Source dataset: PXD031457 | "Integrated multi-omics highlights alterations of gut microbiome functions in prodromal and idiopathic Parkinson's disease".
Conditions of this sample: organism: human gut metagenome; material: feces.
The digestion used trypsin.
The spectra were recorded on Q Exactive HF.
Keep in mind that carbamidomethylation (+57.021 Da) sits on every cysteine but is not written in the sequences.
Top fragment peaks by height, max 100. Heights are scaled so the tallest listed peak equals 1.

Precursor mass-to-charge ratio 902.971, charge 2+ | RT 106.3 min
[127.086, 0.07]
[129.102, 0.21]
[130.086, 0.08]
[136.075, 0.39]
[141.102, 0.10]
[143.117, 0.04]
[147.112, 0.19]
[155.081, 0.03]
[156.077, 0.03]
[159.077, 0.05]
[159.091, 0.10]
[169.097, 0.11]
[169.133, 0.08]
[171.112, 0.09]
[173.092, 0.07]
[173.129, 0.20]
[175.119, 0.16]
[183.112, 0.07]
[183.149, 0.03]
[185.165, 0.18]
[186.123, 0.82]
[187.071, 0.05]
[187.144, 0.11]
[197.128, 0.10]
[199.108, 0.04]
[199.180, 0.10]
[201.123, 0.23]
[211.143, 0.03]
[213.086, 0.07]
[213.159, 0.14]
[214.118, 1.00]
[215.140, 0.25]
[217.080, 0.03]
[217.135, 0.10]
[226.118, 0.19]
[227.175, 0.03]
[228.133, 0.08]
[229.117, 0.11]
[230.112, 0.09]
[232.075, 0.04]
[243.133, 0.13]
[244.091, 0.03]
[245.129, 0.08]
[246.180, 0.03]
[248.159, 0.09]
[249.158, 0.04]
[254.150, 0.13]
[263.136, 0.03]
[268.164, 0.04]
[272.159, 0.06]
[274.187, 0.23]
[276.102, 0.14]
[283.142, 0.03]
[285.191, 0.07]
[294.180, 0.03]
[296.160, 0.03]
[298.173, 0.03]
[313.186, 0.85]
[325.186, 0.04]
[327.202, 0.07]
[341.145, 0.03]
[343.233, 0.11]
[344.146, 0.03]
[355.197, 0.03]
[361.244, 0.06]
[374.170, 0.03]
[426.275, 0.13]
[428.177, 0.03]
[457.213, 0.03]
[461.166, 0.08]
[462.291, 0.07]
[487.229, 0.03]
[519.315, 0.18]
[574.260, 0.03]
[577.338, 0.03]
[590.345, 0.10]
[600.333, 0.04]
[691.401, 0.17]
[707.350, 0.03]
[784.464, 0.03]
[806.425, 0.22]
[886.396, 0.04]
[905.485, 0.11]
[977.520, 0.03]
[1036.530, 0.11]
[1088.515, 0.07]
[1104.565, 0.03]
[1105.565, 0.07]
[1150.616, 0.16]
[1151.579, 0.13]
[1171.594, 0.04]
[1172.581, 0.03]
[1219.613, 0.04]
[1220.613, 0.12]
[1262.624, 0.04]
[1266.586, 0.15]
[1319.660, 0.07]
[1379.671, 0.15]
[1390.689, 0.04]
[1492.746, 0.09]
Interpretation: NVVIIDDMVDTAGTITK, 0.99
Modified residues: none
Monoisotopic mass: 1803.9288 Da
Share of listed intensity explained: 63%
Cleavages seen: 15 of 16
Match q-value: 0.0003
Peak annotations: 129.10 [y1-H2O], 130.09 [y1-NH3], 147.11 [y1], 155.08 [internal TA-H2O], 159.08 [internal GT], 173.09 [internal TA], 185.17 [internal VI-CO], 186.12 [a2], 187.14 [internal TI-CO], 197.13 [internal TI-H2O], 199.18 [internal II-CO], 201.12 [internal ID-CO], 213.16 [internal VI], 214.12 [b2], 215.14 [internal TI], 217.08 [internal DT], 227.18 [internal II], 229.12 [internal ID], 230.11 [internal TAG], 248.16 [y2], 254.15 [internal GTI-H2O], 272.16 [internal GTI], 285.19 [a3], 296.16 [b3-NH3], 313.19 [b3], 343.23 [y3-H2O], 344.15 [internal IDD], 361.24 [y3], 426.28 [b4], 461.17 [internal DDMV], 462.29 [y4], 519.32 [y5], 590.35 [y6], 691.40 [y7], 806.43 [y8], 905.49 [y9], 1036.53 [y10], 1151.58 [y11], 1266.59 [y12], 1379.67 [y13], 1492.75 [y14]